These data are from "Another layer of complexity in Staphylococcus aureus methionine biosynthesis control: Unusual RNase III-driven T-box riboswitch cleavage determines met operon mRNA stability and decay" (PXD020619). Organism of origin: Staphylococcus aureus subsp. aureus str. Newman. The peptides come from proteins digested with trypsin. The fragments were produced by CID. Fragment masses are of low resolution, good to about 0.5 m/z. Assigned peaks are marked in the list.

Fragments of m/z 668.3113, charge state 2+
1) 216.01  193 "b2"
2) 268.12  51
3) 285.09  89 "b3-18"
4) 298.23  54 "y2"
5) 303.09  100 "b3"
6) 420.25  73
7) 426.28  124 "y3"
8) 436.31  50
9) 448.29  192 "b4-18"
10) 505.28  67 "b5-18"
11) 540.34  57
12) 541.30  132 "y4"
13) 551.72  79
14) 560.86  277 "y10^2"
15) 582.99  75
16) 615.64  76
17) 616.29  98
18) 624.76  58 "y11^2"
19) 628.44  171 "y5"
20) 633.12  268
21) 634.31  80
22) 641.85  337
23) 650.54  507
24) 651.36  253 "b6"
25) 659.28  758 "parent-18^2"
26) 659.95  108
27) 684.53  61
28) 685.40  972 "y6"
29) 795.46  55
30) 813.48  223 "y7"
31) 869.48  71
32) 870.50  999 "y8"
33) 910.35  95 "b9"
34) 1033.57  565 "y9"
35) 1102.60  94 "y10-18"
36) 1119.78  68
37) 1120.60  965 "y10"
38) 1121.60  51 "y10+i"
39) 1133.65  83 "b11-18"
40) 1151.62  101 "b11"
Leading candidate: SQSYGQGSDQIR[+10.0083] (0.99)
Mods: a heavy SILAC label on R12 | Molecular formula: C47[13C]6H84N14[15N]4O22 | Monoisotopic mass: 1334.6090 Da | Matched intensity: 76% | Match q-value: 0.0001 | Protein match: Type VII secretion system extracellular protein A (esxA, P0C046) | Residues: 15-26 | Organism: Staphylococcus aureus | Residues the ladder does not order: none